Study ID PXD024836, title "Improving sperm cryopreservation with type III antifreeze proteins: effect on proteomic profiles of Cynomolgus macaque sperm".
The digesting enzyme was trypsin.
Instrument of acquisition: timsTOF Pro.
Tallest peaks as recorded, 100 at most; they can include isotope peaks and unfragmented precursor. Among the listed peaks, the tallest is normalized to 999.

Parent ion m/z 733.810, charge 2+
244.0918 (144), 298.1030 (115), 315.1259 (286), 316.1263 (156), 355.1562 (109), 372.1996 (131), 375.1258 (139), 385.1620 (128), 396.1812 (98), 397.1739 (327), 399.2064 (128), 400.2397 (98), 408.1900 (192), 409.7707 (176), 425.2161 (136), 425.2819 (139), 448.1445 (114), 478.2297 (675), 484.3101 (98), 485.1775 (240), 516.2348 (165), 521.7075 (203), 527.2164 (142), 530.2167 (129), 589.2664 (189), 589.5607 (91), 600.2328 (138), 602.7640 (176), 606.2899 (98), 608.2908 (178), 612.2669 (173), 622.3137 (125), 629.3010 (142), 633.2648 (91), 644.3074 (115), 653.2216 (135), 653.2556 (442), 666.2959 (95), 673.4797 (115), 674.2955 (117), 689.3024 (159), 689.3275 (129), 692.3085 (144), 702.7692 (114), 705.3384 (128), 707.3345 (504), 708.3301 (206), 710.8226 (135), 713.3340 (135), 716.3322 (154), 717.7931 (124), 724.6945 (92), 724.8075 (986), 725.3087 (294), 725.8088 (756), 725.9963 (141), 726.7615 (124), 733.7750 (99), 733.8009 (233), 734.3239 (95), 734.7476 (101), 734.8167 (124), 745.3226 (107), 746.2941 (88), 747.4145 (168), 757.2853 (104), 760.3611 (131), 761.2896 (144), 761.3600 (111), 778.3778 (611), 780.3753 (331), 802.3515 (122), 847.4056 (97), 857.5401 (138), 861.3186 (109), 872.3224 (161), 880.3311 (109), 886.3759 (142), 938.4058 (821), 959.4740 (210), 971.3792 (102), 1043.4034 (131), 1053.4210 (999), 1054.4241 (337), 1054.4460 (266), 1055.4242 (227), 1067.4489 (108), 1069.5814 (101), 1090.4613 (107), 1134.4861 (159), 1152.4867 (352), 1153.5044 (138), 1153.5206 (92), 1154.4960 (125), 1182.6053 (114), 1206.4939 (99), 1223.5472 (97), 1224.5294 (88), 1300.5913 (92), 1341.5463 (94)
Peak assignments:
244.0918  b2
298.1030  b3-NH3
315.1259  b3
396.1812  b4-H2O
397.1739  b4-NH3
448.1445  internal DC[Carbamidomethyl]AT
478.2297  y4
527.2164  y9 2+
589.2664  y5-NH3
606.2899  y5
612.2669  y11 2+
689.3275  y6-H2O
707.3345  y6
724.8075  prec-H2O 2+
725.3087  prec-H2O 2+ 13C
760.3611  y7-H2O
761.3600  y7-H2O 13C
778.3778  y7
861.3186  b8
938.4058  y8
971.3792  b9-H2O
1043.4034  b10-NH3
1053.4210  y9
1054.4241  y9 13C
1055.4242  y9 13C2
1134.4861  y10-H2O
1152.4867  y10
1206.4939  y11-NH3
1223.5472  y11
Likeliest peptide: QDAVDC[Carbamidomethyl]ATQAMEK
Probability: 99%
Also possible: none close
Mods: carbamidomethylation on C6
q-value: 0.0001
Measured neutral mass: 1465.605 Da
Termini: one end was not made by the enzyme